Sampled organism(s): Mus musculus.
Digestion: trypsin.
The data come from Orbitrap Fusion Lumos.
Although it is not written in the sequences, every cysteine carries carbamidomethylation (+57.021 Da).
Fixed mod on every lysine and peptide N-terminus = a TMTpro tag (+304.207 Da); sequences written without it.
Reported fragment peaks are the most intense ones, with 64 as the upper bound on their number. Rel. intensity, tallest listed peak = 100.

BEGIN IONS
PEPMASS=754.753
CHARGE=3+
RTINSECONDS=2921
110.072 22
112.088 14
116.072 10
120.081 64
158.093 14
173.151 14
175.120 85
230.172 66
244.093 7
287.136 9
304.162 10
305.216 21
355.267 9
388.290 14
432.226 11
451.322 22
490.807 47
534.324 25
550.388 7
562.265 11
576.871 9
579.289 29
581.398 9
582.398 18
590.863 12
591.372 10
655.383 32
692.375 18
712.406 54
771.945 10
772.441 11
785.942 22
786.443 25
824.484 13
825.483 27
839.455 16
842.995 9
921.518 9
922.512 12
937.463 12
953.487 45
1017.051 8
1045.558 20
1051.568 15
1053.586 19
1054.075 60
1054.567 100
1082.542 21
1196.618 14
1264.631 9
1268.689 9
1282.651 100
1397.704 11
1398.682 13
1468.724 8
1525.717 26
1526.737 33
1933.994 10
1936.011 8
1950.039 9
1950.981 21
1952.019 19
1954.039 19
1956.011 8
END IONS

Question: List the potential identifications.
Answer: KGADSLENFLFQER
Posterior probability: 0.99
Other candidates: none in contention

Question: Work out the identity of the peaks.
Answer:
112.09  Imm-R-17
120.08  Imm-F
158.09  y1-17
175.12  y1
244.09  int EN
287.14  y2-17
304.16  y2
305.22  cleaved tag
432.23  y3
490.81  b4^2+
534.32  b5^2+
562.27  y4-17
579.29  y4
590.86  b6^2+
655.38  b7^2+
692.38  y5
712.41  b8^2+
785.94  b9^2+
786.44  b9^2+ isotope
839.46  y6
953.49  y7
1082.54  y8
1264.63  y10-18
1282.65  y10
1468.72  y12
1525.72  y13